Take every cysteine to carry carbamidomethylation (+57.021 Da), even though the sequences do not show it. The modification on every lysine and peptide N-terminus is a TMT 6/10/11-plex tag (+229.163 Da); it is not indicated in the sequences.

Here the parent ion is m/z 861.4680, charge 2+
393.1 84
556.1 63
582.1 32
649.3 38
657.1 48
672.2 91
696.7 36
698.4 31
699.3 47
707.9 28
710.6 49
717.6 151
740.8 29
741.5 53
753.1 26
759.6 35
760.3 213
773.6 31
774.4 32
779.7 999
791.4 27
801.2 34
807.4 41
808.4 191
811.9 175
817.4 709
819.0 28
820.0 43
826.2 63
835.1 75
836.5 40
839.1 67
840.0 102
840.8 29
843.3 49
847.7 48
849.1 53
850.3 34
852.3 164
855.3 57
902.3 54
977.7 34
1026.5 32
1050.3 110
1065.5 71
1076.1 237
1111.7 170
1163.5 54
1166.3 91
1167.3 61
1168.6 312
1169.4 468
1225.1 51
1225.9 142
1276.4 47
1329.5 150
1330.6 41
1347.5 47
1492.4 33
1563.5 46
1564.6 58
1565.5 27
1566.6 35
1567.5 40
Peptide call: YYTYTELLAISR
P(correct): 0.90
Modified residues: only the fixed ones; Elemental formula: C78[13C]4H125N16[15N]O23; Share of listed intensity explained: 18%; Backbone bonds with an ion: 9 of 11; Protein: RIKEN cDNA 2410002F23 gene (2410002F23Rik, Q3TE80); Protein positions: 17-28; Protein's organism: Mus musculus; Order taken from the database: I10-R12
Fragment assignments: 393.1 b1, 556.1 b2, 657.1 b3, 672.2 y6, 801.2 y7, 852.3 precursor-18^2, 902.3 y8, 1050.3 b6, 1065.5 y9, 1163.5 b7, 1166.3 y10, 1167.3 y10 iso1, 1276.4 b8, 1329.5 y11, 1330.6 y11 iso1, 1347.5 b9

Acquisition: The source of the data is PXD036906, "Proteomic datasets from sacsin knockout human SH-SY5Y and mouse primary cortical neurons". Sample source (organism): Mus musculus. The digestion used trypsin. Dissociation method: CID. Fragment m/z values are accurate only to about 0.5.